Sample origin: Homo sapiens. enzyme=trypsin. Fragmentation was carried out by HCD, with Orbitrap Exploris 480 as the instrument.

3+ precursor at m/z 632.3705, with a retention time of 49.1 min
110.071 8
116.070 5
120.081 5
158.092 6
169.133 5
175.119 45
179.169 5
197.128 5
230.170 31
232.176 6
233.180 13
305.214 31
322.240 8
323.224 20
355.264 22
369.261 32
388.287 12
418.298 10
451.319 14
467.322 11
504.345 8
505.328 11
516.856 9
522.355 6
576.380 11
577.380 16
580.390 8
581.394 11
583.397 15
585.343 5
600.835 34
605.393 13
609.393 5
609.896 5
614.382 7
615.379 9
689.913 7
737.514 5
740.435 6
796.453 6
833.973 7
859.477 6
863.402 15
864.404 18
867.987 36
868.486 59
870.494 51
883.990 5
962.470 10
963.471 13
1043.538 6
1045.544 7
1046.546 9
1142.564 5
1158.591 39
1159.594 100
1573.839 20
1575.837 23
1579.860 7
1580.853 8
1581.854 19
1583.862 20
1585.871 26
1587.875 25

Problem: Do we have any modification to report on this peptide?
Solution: Yes, list a TMTpro tag on the N-terminus, a TMTpro tag on K1 and carbamidomethylation on C7.

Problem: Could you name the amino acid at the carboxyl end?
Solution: It is arginine (R).

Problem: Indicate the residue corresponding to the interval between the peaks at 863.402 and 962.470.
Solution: Gap: 99.068 | Match: valine (V) | Residue mass: 99.068

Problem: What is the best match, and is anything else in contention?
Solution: (+304.21)-K(+304.21)PVVGQC(+57.02)TIER, 99%

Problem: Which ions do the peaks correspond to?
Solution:
175.119 y1
1158.591 y10
369.261 b1²⁺
305.214 whole tag
863.402 y7
467.322 b3²⁺
962.470 y8
516.856 b4²⁺
158.092 y1-NH3
609.896 b6²⁺ 13C
737.514 b1
609.393 b6²⁺